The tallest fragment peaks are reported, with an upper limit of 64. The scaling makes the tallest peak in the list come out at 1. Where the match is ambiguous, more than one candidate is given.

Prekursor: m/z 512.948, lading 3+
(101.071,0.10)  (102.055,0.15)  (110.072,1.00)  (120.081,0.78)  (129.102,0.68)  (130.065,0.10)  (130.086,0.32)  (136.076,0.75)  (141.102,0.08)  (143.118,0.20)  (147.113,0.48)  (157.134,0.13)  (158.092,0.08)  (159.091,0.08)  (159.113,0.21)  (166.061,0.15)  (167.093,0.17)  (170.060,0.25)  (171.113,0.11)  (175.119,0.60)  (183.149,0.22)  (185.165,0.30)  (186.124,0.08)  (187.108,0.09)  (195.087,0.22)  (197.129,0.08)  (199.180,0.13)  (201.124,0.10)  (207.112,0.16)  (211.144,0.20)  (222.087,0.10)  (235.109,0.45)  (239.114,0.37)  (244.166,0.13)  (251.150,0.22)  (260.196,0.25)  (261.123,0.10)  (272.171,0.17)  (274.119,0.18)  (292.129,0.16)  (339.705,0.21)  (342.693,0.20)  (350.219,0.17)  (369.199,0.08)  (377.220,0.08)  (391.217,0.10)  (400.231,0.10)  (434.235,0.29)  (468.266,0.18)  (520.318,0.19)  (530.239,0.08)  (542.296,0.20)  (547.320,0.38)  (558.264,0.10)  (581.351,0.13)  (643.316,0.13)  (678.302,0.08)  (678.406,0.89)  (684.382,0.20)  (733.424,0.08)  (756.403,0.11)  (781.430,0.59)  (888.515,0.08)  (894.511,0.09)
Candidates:
* THGSFILPHISTAR: 99%
Cleavages seen: 8 of 13; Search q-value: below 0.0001; From protein: Cytosolic iron-sulfur assembly component 3 (CIAO3, Q9H6Q4); Location: 200-213; Species: Homo sapiens
Ion assignments: 110.07 -> immonium H, 120.08 -> immonium F, 175.12 -> y1, 781.43 -> y7, 547.32 -> y5, 239.11 -> b2, 434.24 -> y4, 684.38 -> y6, 342.69 -> y6++, 274.12 -> GSF-H2O internal, 292.13 -> GSF internal, 643.32 -> b6, 756.40 -> b7, 391.22 -> y7++, 894.51 -> y8, 158.09 -> y1-NH3, 530.24 -> b5
Probably mixed in: YALPLVGHR [z=2] - 235.11 -> b2, 369.20 -> y3, 468.27 -> y4, 581.35 -> y5, 678.41 -> y6

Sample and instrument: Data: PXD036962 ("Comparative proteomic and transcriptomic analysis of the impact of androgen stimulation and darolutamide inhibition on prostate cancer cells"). This sample is of Homo sapiens origin. Enzymatic digestion was performed using trypsin. The spectra come from Q Exactive Plus, and fragmentation was by HCD.